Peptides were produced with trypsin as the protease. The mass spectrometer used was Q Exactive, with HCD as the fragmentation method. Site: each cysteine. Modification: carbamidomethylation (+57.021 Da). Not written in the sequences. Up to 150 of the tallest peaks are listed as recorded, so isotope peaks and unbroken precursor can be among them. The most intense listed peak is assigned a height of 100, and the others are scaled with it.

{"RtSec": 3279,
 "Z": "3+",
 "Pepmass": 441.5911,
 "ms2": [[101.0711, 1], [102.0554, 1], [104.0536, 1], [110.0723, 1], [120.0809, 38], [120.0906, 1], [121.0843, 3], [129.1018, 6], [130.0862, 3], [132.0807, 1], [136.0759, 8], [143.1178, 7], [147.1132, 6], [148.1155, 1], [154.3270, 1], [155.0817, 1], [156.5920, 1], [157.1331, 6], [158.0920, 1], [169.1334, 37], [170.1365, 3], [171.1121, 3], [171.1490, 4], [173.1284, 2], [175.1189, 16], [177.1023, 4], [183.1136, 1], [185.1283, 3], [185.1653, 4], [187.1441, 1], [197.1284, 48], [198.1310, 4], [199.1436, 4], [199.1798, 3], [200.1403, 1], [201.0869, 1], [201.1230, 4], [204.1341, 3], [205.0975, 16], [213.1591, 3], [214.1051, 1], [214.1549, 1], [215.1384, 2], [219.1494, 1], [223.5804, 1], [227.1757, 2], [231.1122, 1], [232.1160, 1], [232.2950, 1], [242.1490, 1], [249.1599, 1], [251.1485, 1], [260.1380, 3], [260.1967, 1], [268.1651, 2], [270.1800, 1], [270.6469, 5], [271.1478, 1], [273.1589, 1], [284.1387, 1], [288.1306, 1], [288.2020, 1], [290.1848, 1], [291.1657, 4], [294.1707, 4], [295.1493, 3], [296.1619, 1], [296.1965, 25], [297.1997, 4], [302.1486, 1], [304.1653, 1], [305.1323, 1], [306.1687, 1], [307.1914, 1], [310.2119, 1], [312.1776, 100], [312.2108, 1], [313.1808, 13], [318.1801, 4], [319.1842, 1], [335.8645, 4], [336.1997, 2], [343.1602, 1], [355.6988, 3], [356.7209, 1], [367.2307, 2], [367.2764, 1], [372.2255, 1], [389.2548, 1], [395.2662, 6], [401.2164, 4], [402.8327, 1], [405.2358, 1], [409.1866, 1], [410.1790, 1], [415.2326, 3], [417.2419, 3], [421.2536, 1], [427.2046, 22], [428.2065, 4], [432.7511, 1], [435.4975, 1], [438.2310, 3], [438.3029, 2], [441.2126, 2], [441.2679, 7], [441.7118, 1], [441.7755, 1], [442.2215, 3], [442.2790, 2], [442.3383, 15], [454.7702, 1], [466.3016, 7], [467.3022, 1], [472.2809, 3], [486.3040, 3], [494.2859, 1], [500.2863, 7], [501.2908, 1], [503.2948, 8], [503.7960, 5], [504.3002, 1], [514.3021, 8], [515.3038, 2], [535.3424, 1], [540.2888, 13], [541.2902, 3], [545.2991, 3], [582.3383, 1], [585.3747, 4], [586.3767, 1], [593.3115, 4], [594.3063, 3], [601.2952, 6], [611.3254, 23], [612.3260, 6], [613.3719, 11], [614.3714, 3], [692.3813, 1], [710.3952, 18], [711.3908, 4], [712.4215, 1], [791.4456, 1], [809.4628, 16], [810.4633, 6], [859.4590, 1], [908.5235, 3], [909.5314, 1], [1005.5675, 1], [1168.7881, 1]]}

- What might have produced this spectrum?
  FGIPVVVAIN[Deamidated]HR - secure, 99%

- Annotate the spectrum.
  immonium H 110.0723; immonium F 120.0809; immonium F M+1 121.0843; int GI-CO 143.1178; y2++ 156.5920; int AI-CO 157.1331; y1-NH3 158.0920; int PV-CO 169.1334; int PV-CO M+1 170.1365; int GI 171.1121; int VV-CO 171.1490; y1 175.1189; a2 177.1023; int AI 185.1283; int PV 197.1284; int PV M+1 198.1310; int VV 199.1436; b2 205.0975; y3++ 214.1051; int GIP 268.1651; int VVA 270.1800; y4++ 270.6469; y4++ M+1 271.1478; a3 290.1848; y2-NH3 295.1493; int PVV 296.1965; int PVV M+1 297.1997; y5++ 306.1687; int IPV 310.2119; y2 312.1776; y2 M+1 313.1808; b3 318.1801; b3 M+1 319.1842; y9+++ 335.8645; y9+++ M+1 336.1997; y6++ 355.6988; int GIPV 367.2307; int PVVV 395.2662; y7++ 405.2358; y3-NH3 410.1790; b4 415.2326; y3 427.2046; y3 M+1 428.2065; y8++ 454.7702; int PVVVA 466.3016; int PVVVA M+1 467.3022; a5 486.3040; y9++ 503.2948; y9++ M+1 503.7960; y9++ M+2 504.3002; b5 514.3021; b5 M+1 515.3038; y4 540.2888; y4 M+1 541.2902; a6 585.3747; a6 M+1 586.3767; y5-NH3 594.3063; y5 611.3254; y5 M+1 612.3260; b6 613.3719; b6 M+1 614.3714; y6 710.3952; y7 809.4628; y7 M+1 810.4633; y8 908.5235; y8 M+1 909.5314; y9 1005.5675